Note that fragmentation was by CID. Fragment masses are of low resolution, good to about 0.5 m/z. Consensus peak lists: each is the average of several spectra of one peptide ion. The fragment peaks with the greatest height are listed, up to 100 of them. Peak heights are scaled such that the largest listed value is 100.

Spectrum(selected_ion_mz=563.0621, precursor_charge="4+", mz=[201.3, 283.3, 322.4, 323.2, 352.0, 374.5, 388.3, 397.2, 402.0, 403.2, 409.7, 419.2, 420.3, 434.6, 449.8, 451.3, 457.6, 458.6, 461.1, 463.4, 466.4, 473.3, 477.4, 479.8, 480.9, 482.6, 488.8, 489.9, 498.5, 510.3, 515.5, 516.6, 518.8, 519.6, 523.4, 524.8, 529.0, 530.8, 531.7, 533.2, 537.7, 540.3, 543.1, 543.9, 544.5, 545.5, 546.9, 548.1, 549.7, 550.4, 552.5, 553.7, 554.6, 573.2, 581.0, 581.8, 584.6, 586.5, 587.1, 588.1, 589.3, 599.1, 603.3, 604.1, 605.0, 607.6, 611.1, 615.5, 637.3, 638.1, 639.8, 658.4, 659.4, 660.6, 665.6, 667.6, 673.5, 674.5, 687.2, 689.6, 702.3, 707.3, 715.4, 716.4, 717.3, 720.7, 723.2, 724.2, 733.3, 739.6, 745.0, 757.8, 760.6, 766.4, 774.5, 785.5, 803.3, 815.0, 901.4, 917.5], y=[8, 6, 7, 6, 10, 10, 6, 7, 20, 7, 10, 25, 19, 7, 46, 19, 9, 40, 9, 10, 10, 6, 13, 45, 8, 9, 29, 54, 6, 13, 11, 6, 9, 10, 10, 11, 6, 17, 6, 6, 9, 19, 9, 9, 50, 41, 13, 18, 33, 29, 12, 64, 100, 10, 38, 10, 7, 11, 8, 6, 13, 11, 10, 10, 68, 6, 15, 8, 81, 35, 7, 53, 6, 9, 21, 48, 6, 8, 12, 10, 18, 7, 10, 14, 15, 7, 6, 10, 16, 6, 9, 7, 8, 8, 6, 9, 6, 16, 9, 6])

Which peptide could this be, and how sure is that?
(+304.21)-DPNATIIMLGTGTGIAPFR 0.99

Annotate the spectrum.
  637.3 b9²⁺
  667.6 y13²⁺
  488.8 y10²⁺
  419.2 y3
  702.3 b4
  716.4 b11²⁺
  724.2 y14²⁺
  603.3 y5
  745.0 b12²⁺
  803.3 b5
  774.5 y15²⁺

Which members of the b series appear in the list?
b4, b5, b9, b11 and b12.

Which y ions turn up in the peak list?
y3, y5, y10, y13, y14 and y15.

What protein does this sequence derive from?
Ferredoxin--NADP reductase, leaf isozyme 1, chloroplastic (LFNR1, Q9FKW6), residues 206 to 224.

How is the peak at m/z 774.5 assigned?
The m/z 774.5 peak is y15²⁺, meaning the last 15 residues (TIIMLGTGTGIAPFR), charge 2+.